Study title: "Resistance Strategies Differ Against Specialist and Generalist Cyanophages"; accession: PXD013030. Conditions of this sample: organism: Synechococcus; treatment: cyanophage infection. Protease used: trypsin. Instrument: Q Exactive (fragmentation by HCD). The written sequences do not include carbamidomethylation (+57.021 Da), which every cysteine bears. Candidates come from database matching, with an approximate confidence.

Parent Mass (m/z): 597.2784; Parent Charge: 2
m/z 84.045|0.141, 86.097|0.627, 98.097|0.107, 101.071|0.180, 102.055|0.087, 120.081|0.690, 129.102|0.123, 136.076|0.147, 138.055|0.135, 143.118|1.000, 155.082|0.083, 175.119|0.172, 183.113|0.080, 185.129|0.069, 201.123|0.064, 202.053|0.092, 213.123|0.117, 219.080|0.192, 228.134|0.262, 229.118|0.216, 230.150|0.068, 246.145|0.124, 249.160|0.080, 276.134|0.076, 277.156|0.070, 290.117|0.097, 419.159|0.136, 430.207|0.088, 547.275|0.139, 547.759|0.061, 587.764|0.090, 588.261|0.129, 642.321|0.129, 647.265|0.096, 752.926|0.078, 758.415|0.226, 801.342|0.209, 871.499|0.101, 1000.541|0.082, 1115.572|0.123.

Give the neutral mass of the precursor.
With 1.00728 as the proton mass, (m/z − 1.00728) × 2 = 1192.542 Da.

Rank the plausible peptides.
AM[Oxidation]AEIDPGFQV
P(correct): 99%

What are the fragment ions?
y2 +QV at 246.145, b2 +AM[Oxidation] at 219.080, b3 +A at 290.117, b4 +E at 419.159, b6 +ID at 647.265, b8 +PG at 801.342, y2-H2O at 228.134, y2-NH3 at 229.118, b2-CH4SO at 155.082, internal PGFQ at 430.207, imm. E-H2O at 84.045, imm. L/I at 86.097, imm. Q at 101.071, imm. E at 102.055, imm. F at 120.081

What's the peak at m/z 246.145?
m/z 246.145 is due to y2, that is, the last 2 residues (QV), charge 1+.

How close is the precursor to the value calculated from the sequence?
Calculated m/z 597.2790 implies an error of -1.0 ppm.